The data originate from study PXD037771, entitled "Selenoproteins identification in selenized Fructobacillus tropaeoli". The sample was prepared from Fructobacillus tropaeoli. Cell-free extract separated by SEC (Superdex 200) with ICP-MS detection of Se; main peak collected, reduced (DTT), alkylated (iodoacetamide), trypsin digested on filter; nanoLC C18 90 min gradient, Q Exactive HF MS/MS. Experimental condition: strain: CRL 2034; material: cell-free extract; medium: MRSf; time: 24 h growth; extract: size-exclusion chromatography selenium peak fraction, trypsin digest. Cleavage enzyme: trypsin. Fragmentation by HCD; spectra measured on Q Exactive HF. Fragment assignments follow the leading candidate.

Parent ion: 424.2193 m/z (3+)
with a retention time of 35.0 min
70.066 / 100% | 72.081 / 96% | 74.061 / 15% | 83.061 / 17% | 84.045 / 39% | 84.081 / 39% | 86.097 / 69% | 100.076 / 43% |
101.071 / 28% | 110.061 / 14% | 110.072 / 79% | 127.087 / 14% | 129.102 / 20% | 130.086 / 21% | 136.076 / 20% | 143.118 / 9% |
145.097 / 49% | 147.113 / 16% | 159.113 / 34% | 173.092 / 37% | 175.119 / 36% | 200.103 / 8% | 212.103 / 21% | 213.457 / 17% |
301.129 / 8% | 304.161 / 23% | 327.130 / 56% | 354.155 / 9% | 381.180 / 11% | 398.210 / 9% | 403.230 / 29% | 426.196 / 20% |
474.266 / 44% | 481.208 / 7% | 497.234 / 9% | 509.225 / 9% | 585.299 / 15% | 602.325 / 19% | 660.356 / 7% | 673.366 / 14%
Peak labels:
175.12: y(1)
304.16: y(2)
403.23: y(3)
474.27: y(4)
602.33: y(5)
673.37: y(6)
173.09: b(2)
585.30: y(5)-NH3
481.21: b(5)-H2O
145.10: a(2)
200.10: AQ internal
212.10: PN internal
327.13: PND internal
426.20: PNDV internal
497.23: PNDVA internal
70.07: Imm-P
72.08: Imm-V
74.06: Imm-T
84.05: Imm-E-H2O
101.07: Imm-Q
Best match: ATPNDVAQAVER, 99%
Calculated monoisotopic mass: 1269.6313 Da
Share of listed intensity explained: 59%
Protein: ATP-binding subunit ClpA (ClpA) (FTRO_0080070, A0A3F3H4L1)
Taxon: Fructobacillus tropaeoli
Neutral mass: 1269.636 Da